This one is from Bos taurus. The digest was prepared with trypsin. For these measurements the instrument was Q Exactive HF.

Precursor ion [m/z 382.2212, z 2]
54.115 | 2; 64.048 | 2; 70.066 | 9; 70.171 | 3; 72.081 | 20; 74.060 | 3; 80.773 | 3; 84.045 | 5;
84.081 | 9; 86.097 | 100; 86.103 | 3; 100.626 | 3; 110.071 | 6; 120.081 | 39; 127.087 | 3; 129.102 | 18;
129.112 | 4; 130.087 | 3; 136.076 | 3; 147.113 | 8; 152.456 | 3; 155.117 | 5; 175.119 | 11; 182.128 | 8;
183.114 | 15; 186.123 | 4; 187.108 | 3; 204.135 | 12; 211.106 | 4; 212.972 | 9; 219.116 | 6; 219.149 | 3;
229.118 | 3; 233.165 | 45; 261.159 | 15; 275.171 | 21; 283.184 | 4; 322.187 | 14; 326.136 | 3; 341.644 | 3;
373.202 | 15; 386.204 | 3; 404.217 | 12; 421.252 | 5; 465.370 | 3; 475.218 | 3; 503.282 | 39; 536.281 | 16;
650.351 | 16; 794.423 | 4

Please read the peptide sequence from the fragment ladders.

Precursor m/z 382.2212 at 2+ works out to 762.428 Da neutral mass.

y series, C-terminal residue first, counted from water plus a proton (19.018):
y1 147.113: +128.095 = K
y2 204.135: +57.022 = G
y3 275.171: +71.036 = A
y4 404.217: +129.046 = E
y5 503.282: +99.065 = V
y6 650.351: +147.069 = F
Between the last y ion and the whole peptide (MH+): 113.08 = L/I

The matched peptide reads LFVEAGK and has a calculated mass of 762.428 Da. Caveat: nothing in these steps tells L from I.

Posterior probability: 0.99
Explained peaks:
72.081,Imm-V
84.045,Imm-E-H2O
84.081,Imm-K-NH3
86.097,Imm-L/I
120.081,Imm-F
129.102,y1-H2O
130.087,y1-NH3
147.113,y1
186.123,y2-H2O
187.108,y2-NH3
204.135,y2
211.106,internal VE-H2O
229.118,internal VE
233.165,a2
261.159,b2
275.171,y3
386.204,y4-H2O
404.217,y4
503.282,y5
650.351,y6